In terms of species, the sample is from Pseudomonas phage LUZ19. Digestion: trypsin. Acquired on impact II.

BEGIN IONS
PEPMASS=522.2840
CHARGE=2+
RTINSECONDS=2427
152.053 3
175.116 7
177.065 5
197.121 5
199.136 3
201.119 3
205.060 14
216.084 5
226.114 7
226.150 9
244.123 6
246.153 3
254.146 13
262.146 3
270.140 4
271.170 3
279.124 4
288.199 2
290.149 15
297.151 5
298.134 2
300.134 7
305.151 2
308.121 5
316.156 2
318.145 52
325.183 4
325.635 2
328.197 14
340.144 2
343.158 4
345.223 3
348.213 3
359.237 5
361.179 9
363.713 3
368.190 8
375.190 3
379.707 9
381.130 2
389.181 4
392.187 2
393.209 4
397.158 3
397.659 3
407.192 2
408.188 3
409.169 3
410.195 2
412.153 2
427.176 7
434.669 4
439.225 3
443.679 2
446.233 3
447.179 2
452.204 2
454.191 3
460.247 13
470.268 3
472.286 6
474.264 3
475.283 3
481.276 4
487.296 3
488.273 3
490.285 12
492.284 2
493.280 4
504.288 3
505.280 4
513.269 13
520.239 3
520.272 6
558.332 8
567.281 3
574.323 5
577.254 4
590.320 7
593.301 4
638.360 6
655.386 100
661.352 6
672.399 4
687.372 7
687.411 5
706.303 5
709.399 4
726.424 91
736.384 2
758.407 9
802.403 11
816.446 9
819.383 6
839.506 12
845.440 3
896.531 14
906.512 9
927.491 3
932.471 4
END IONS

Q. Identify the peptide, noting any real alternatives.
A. M[Oxidation]GIAPAQALR [0.99]

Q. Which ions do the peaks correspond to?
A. y1 at 175.116, y2 at 288.199, y3 at 359.237, y4 at 487.296, y5 at 558.332, y6 at 655.386, y6 2+ at 328.197, y7 at 726.424, y7 2+ at 363.713, y8 at 839.506, y9 at 896.531, b2 at 205.060, b3 at 318.145, b4 at 389.181, y2-NH3 at 271.170, y4-NH3 at 470.268, y6-NH3 at 638.360, y7-NH3 at 709.399, b3-CH4SO at 254.146, b3-H2O at 300.134, b4-CH4SO at 325.183, a2 at 177.065, a3 at 290.149, p-CH4SO 2+ at 490.285, p-H2O 2+ at 513.269, int. PAQ at 297.151, int. APAQ at 368.190, int. PAQAL at 481.276

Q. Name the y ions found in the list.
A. y1, y2, y3, y4, y5, y6, y7, y8 and y9.